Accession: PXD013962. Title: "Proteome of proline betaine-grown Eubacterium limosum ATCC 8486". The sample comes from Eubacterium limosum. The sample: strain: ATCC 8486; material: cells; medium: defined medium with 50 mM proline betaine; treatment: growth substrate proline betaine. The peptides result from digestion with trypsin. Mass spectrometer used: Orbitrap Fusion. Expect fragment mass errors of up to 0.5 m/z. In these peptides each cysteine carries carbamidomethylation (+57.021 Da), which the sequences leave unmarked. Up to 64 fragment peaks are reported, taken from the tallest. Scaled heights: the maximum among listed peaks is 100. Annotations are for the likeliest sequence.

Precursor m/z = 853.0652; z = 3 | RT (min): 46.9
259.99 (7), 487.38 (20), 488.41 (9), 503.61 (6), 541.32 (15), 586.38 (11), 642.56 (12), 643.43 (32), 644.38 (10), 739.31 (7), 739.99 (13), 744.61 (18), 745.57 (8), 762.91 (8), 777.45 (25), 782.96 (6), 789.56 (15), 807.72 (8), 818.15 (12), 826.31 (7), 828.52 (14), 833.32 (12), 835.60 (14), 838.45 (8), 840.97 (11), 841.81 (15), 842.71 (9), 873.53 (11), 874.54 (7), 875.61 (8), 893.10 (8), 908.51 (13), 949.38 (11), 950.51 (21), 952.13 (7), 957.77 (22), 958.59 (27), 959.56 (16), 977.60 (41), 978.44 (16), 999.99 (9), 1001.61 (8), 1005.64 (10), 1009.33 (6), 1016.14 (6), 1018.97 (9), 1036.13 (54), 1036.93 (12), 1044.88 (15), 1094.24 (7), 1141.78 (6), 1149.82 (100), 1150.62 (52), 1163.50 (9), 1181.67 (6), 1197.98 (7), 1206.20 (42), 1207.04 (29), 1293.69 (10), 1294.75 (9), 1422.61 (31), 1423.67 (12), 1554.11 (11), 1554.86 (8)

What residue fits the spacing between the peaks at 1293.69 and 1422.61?
Delta = 128.92; match: glutamate (E) (residue mass 129.04).

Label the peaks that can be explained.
{"y4": 487.38, "y5 +V": 586.38, "y6 +G": 643.43, "y7 +T": 744.61, "y8 +E": 873.53, "y13++": 762.91, "y17++": 1009.33, "b6": 541.32, "b8 +TF": 789.56, "b12": 1293.69, "b13 +E": 1422.61, "b14++ +M": 777.45, "b19++": 1036.13, "b21++ +NI": 1149.82, "b22++ +I": 1206.20, "b18-H2O++": 977.60, "y4 iso1": 488.41, "y6 iso1": 644.38, "y7 iso1": 745.57, "y8 iso1": 874.54, "b12 iso1": 1294.75, "b13 iso1": 1423.67}

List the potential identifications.
GPDDGVTFDEFIEMMETGVNIIK
Chance of being right: 99%

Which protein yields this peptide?
phosphoenolpyruvate--glycerone phosphotransferase (dhaL, A0AAC9QR66), residues 102 to 124.

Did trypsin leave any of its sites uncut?
None were missed.

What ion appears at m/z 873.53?
m/z 873.53 represents y8, namely the last 8 residues (ETGVNIIK), charge 1+.

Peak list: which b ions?
b6, b8, b12, b13, b14, b19, b21 and b22.